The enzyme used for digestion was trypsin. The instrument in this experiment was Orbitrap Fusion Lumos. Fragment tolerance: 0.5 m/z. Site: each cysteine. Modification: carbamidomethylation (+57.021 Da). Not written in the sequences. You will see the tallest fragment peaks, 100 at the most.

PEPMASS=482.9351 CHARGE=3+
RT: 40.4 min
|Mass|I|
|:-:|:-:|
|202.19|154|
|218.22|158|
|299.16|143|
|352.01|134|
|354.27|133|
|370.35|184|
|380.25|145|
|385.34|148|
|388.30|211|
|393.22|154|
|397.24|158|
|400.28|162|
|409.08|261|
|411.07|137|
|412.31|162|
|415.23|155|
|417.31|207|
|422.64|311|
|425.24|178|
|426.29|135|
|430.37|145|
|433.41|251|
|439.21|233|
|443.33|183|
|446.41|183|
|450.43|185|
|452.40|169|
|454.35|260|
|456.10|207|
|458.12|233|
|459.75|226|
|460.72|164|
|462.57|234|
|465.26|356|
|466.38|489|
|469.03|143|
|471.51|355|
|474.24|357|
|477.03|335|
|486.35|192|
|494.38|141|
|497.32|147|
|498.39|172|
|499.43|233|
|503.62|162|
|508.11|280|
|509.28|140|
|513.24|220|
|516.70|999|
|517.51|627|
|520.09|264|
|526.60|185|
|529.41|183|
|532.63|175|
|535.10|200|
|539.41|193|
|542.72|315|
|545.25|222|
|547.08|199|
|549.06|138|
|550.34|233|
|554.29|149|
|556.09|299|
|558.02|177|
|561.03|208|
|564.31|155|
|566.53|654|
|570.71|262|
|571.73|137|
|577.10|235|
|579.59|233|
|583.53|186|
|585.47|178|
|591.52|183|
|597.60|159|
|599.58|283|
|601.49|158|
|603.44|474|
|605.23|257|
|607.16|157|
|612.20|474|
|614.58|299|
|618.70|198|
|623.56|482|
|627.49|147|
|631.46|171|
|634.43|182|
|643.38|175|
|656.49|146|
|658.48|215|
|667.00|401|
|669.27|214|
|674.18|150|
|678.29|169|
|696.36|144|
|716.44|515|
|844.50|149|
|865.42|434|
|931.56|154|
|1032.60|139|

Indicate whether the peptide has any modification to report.
No modifications to list.

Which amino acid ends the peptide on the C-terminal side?
Residue: lysine (K).

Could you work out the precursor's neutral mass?
1445.783 Da, i.e. (m/z − 1.00728) × 3.

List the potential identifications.
  GGSNVTSKLSQAVAK [almost certain]

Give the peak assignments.
y2 = 218.22; y4 = 388.30; y7 = 716.44; y12++ = 623.56; y13++ = 667.00; b3 = 202.19; b5 = 415.23; b9++ or y8++ = 422.64; y9++ or b10++ = 466.38; b6-H2O or y5-H2O = 498.39; y5 or y10++ = 516.70; y6 or b7 = 603.44; b9 or y8 = 844.50; b10 or y9 = 931.56; precursor-H2O+++ = 477.03

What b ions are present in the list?
b3 and b5.

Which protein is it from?
Cytochrome b-c1 complex subunit 2, mitochondrial (UQCRC2, A0A6J0U360), residues 305 to 319.

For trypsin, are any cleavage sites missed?
Total missed: 1 (after K8).

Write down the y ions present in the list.
y2, y4, y7, y12 and y13.